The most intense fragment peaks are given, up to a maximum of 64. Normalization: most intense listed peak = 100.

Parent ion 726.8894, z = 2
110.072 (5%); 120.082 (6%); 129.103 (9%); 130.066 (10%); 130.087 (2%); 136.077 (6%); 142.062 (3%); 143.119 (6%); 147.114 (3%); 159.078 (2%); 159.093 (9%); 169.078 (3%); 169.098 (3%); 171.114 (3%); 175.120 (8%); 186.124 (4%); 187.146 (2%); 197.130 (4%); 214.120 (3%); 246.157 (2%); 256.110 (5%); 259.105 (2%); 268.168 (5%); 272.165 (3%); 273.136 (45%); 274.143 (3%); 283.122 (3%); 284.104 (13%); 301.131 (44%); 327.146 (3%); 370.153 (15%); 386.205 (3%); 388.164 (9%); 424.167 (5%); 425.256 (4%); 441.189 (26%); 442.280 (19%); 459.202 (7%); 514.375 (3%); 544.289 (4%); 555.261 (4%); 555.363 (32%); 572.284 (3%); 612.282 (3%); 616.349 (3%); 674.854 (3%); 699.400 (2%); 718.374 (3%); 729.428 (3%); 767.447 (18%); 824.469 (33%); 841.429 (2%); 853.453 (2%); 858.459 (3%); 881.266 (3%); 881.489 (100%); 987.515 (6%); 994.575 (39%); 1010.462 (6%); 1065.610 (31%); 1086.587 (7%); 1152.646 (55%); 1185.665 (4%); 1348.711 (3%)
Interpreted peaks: 175.120 y1, 246.157 y2, 442.280 y4, 555.363 y5, 767.447 y7, 824.469 y8, 881.489 y9, 994.575 y10, 1065.610 y11, 1152.646 y12, 301.131 b2, 388.164 b3, 459.202 b4, 572.284 b5, 425.256 y4-NH3, 283.122 b2-H2O, 284.104 b2-NH3, 370.153 b3-H2O, 441.189 b4-H2O, 555.261 b5-NH3, 612.282 b6-NH3, 273.136 a2, 544.289 a5, 718.374 parent-NH3^2, 143.119 internal-LG-CO, 159.078 internal-SA, 171.114 internal-LG, 197.130 internal-PV, 268.168 internal-PVA, 272.165 internal-SAL, 159.093 imm(W)
Top candidate: NWSALGGPDLPVAR (confidence 99%)
Modifications: none
Bonds covered: 10 of 13
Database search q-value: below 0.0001
Protein: Phosphate ABC transporter substrate-binding protein (C3Y92_03735, A0A4V0YQI3)
Protein positions: 148-161

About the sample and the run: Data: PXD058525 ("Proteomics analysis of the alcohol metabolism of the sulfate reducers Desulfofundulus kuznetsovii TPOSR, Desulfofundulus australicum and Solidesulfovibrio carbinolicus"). Conditions of this sample: material: cells; genotype: wild type; treatment: electron donor: methanol; dose: 20 mM; medium: sulfate basal medium with cobalt and vitamin B12; time: mid-exponential phase. The proteins underwent trypsin digestion. Fragmentation by HCD; spectra measured on Orbitrap Exploris 480.